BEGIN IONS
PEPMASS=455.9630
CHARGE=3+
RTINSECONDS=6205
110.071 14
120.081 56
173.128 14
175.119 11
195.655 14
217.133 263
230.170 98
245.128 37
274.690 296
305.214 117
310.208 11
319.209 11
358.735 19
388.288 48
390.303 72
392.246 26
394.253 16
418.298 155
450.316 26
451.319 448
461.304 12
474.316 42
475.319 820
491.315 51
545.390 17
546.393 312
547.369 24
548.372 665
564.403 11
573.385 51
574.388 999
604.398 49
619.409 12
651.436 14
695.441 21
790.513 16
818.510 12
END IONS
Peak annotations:
- y1, 451.319
- y2, 548.372
- y2^2, 274.690
- y3, 695.441
- b1, 418.298
- b2, 475.319
- b3, 574.388
- b5, 818.510
- a1, 390.303
- a3, 546.393
- a5, 790.513
- internal PF-CO, 217.133
- internal PF, 245.128
- immonium F, 120.081
- whole tag, 305.214
Proposed peptides:
1. (+304.21)-IGVPFPK(+304.21) (99%)
Matched intensity: 88%; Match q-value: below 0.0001; Precursor neutral mass: 1364.867 Da

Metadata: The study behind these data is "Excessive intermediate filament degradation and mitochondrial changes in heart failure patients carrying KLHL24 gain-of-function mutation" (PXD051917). The sample material stems from Homo sapiens. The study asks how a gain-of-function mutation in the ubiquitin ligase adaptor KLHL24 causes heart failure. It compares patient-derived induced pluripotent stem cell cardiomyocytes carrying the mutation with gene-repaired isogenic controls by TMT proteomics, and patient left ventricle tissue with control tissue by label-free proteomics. Enzymatic digestion was performed using trypsin. MS2 spectra: HCD, acquired on Orbitrap Exploris 480.